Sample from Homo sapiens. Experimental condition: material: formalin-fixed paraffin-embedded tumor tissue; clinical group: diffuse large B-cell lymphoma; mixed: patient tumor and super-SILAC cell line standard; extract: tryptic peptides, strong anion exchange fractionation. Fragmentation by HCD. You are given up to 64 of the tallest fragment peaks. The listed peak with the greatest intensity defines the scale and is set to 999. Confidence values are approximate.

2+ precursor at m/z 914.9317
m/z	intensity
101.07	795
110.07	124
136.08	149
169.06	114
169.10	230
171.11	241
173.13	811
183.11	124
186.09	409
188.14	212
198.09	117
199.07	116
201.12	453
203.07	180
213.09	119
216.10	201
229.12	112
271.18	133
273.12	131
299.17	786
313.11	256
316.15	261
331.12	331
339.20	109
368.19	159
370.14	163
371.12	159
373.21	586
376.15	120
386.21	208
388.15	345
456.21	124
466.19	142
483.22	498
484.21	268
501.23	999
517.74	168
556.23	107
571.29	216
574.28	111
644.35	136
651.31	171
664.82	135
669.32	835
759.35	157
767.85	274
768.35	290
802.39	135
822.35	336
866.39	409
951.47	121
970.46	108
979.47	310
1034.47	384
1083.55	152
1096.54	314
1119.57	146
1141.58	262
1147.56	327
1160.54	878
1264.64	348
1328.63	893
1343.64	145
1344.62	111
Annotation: y6 (822.35), y9 (1160.54), y11 (1328.63), y11(2+) (664.82), b2 (171.11), b3 (299.17), b4 (386.21), b5 (501.23), b7 (669.32), b14(2+) (767.85), y9-CH4SO (1096.54), y11-CH4SO (1264.64), b4-H2O (368.19), b5-H2O (483.22), b5-NH3 (484.21), b7-H2O (651.31), a3 (271.18), int GQS (273.12), int QSD-H2O (313.11), int QSD (331.12), int PLQ (339.20), int M[Oxidation]DI (376.15), int GQSD (388.15), int PAPLQH (644.35), imm(Q) (101.07), imm(H) (110.07), imm(Y) (136.08), b14(2+) 13C (768.35)
Suggested sequence: LGQSDPAPLQHQM[Oxidation]DIY
Match confidence: strong
Close rivals: none
Mods: oxidation on M13; Theoretical neutral mass: 1827.8461 Da; Share of listed intensity explained: 56%; Source protein: Transketolase (TKT, P29401); Position in protein: 187-202; Precursor neutral mass: 1827.849 Da; Residues the ladder does not order: L1-G2, P6-A7, P8-Q10, H11-D14, I15-Y16